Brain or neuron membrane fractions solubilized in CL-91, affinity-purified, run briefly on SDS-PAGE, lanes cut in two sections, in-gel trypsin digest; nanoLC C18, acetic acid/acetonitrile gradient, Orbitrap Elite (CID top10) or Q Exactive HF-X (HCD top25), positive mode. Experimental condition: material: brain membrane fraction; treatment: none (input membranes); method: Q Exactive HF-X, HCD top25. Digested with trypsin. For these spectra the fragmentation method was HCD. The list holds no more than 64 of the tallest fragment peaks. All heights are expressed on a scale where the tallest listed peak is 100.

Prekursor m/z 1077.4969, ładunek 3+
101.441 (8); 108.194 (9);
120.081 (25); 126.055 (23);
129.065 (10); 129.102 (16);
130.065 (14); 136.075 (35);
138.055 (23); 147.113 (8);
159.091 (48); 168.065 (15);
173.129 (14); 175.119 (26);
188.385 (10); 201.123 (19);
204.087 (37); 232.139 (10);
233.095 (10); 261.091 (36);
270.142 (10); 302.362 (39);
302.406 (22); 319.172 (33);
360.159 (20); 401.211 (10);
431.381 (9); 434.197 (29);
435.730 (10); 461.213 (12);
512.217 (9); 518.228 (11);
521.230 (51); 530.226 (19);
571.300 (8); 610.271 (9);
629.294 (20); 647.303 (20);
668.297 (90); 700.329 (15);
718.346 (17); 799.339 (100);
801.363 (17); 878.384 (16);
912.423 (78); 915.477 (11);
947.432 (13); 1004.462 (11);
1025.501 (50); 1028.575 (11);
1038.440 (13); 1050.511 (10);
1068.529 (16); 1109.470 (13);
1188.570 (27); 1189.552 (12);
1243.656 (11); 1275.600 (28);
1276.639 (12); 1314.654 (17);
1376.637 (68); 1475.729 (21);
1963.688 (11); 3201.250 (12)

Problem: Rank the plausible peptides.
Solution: MEVTSVATQGGYGSSNWVTSYLLMFSDSGR
Chance of being right: 99%

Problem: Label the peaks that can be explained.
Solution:
120.081	imm(F)
136.075	imm(Y)
159.091	imm(W)
173.129	int(VT-CO)
175.119	y1
201.123	int(VT)
232.139	y2
233.095	a2
261.091	b2
319.172	y3
360.159	b3
434.197	y4
461.213	b4
521.230	y5
530.226	b5-H2O
629.294	b6-H2O
647.303	b6
668.297	y6
700.329	b7-H2O
718.346	b7
799.339	y7
801.363	b8-H2O
912.423	y8
947.432	b9
1004.462	b10
1025.501	y9
1188.570	y10
1275.600	y11
1376.637	y12
1475.729	y13

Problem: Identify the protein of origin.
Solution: Contactin-associated protein-like 4 (Cntnap4, Q99P47, Mus musculus), residues 91 to 120 (other genes whose proteins hold it: 1).

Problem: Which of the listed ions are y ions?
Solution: y1, y2, y3, y4, y5, y6, y7, y8, y9, y10, y11, y12 and y13.